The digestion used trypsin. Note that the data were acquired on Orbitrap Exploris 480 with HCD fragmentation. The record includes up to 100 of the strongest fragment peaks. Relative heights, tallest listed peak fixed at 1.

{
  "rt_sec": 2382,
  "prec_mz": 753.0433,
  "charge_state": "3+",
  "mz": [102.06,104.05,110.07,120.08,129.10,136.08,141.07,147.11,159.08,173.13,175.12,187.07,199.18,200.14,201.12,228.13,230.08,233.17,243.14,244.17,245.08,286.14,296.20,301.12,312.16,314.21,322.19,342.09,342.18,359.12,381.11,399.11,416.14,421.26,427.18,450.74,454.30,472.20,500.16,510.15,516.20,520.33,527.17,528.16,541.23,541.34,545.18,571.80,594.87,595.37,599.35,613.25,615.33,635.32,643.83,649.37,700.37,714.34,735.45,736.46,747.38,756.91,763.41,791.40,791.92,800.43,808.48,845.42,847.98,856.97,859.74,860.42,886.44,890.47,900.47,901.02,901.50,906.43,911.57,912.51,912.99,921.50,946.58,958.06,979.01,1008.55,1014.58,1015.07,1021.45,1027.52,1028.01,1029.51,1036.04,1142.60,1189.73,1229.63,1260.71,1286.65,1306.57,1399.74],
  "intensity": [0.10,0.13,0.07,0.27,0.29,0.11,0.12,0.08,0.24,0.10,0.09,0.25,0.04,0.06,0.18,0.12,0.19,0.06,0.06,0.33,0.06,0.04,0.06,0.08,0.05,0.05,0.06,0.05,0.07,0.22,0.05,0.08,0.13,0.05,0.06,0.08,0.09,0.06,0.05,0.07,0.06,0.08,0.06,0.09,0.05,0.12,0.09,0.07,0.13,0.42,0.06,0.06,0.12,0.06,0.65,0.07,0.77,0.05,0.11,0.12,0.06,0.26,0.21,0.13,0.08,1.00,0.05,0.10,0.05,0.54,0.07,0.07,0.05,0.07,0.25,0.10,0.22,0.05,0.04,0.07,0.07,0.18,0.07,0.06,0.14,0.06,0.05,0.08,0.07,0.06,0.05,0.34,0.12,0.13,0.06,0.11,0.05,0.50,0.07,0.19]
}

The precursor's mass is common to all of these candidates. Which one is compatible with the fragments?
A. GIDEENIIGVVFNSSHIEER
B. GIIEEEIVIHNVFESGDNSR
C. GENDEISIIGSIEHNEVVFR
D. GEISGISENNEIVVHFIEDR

GENDEISIIGSIEHNEVVFR, candidate C.

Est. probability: 99%
Labelled peaks: 102.06 immonium E | 110.07 immonium H | 120.08 immonium F | 159.08 a2 | 173.13 int. IS-28 | 175.12 y1 | 187.07 b2 | 201.12 int. IS | 230.08 int. ND | 243.14 int. EI | 245.08 int. DE | 296.20 int. ISI-18 | 301.12 b3 | 314.21 int. ISI | 322.19 y2 | 359.12 int. END | 399.11 b4-17 | 416.14 b4 | 421.26 y3 | 450.74 y7^2 | 472.20 int. NDEI | 520.33 y4 | 527.17 b5-18 | 528.16 b5-17 | 545.18 b5 | 571.80 y9^2 | 635.32 y11-17^2 | 643.83 y11^2 | 649.37 y5 | 700.37 y12^2 | 756.91 y13^2 | 763.41 y6 | 791.92 y14-17^2 | 800.43 y14^2 | 847.98 y15-18^2 | 856.97 y15^2 | 900.47 y7 | 912.99 y16-17^2 | 921.50 y16^2 | 979.01 y17^2 | 1027.52 y18-17^2 | 1029.51 y8 | 1036.04 y18^2 | 1142.60 y9 | 1229.63 y10 | 1286.65 y11 | 1399.74 y12